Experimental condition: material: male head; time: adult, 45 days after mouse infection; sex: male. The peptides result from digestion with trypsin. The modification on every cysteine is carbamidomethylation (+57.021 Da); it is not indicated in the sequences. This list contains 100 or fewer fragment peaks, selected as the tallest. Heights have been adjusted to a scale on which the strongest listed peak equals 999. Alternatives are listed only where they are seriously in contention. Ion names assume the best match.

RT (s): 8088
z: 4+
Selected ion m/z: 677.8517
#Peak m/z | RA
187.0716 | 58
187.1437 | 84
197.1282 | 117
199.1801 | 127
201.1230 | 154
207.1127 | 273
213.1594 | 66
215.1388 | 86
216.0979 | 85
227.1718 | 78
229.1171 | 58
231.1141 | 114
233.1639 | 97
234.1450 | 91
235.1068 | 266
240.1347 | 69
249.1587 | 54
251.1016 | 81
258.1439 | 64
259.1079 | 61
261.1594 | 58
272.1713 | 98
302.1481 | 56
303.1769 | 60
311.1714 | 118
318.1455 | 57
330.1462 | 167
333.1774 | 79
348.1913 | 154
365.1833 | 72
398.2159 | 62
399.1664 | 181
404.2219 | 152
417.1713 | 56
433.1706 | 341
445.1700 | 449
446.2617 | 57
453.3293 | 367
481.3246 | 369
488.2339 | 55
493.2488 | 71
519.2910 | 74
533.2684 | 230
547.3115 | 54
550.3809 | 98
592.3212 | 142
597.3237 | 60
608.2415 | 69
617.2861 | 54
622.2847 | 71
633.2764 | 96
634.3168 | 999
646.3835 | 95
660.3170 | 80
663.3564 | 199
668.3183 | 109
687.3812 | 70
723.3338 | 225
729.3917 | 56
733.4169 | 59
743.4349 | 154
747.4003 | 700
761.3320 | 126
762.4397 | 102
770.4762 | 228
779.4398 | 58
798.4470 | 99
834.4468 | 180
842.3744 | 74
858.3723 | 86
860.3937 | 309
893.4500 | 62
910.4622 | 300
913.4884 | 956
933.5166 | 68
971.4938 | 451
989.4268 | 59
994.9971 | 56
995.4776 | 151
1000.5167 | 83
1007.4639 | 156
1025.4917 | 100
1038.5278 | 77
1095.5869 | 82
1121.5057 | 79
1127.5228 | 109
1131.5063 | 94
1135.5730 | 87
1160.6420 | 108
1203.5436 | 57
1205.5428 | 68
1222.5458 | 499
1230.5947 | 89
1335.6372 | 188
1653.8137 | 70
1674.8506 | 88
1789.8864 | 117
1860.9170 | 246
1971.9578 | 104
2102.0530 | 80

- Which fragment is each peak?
  234.1450 y2 +SK
365.1833 y3 +M
493.2488 y4 +Q
622.2847 y5 +E
723.3338 y6 +T
860.3937 y7 +H
1007.4639 y8 +F
1121.5057 y9 +N
1222.5458 y10 +T
1335.6372 y11 +I
668.3183 y11++
481.3246 b4
913.4884 b8
687.3812 b12++
842.3744 y7-H2O
1095.5869 b10-H2O
453.3293 a4
318.1455 int(PGY)
348.1913 int(ISF)
433.1706 int(PGYD)

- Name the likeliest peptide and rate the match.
  RKPVPGYDISFLITNFHTEQMSK
Confidence: 0.99